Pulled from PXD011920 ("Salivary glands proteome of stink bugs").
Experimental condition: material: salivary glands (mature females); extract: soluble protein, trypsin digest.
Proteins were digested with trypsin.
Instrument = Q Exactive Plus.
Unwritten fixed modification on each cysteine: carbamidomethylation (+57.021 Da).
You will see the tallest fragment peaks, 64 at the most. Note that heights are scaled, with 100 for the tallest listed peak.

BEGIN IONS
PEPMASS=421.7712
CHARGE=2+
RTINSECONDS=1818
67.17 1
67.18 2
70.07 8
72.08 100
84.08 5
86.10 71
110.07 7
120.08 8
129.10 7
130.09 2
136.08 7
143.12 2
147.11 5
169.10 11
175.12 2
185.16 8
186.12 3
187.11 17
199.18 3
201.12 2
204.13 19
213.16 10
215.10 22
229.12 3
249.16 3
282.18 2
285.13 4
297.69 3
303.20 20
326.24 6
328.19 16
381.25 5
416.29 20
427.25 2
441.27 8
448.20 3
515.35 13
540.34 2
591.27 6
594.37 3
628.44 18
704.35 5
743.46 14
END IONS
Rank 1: VDLVIVGK (99%)
PTMs: none
Precursor mass error: +0.6 ppm
Bonds covered: 7 of 7
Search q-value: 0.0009
Ions assigned: 72.08 [immonium V], 84.08 [immonium K-NH3], 86.10 [immonium L/I], 129.10 [y1-H2O], 130.09 [y1-NH3], 147.11 [y1], 185.16 [internal LV-CO], 186.12 [y2-H2O], 187.11 [a2], 201.12 [internal DL-CO], 204.13 [y2], 213.16 [internal LV], 215.10 [b2], 229.12 [internal DL], 303.20 [y3], 326.24 [internal LVI], 328.19 [b3], 416.29 [y4], 427.25 [b4], 441.27 [internal DLVI], 515.35 [y5], 540.34 [b5], 628.44 [y6], 743.46 [y7]